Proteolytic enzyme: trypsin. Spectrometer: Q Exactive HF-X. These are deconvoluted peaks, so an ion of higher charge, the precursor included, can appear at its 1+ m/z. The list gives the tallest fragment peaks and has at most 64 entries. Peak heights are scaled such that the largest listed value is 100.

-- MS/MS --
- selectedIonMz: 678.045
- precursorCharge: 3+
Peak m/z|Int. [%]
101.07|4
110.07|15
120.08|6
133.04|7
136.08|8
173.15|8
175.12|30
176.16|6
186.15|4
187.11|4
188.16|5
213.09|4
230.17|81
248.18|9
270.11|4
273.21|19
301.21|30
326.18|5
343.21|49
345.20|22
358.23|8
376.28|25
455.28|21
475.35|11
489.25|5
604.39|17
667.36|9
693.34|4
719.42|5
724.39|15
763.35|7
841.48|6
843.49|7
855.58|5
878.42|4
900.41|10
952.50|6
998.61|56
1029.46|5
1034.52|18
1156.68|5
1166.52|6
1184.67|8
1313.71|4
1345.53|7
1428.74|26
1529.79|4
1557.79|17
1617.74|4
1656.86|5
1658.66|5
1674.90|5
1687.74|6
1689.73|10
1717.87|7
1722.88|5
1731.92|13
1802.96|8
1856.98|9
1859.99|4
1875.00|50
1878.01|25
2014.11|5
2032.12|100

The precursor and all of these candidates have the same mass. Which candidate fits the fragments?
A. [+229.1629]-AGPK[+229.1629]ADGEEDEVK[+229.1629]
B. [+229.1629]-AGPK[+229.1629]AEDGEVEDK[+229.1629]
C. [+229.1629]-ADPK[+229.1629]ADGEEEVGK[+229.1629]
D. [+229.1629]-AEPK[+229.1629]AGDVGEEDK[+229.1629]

Choose A, [+229.1629]-AGPK[+229.1629]ADGEEDEVK[+229.1629].

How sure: very high
Assigned peaks: {"y1 +K[+229.1629]": 376.28, "y2 +V": 475.35, "y3 +E": 604.39, "y4 +D": 719.42, "y6++ +EE": 489.25, "y7 +G": 1034.52, "y11": 1674.90, "y12 +G": 1731.92, "b1 +[+229.1629]-A": 301.21, "b2 +G": 358.23, "b3 +P": 455.28, "b6 +K[+229.1629]AD": 998.61, "b8 +GE": 1184.67, "b9 +E": 1313.71, "b10 +D": 1428.74, "b11 +E": 1557.79, "b12 +V": 1656.86, "a1": 273.21, "a8": 1156.68, "a11": 1529.79, "parent": 2032.12, "whole tag": 230.17}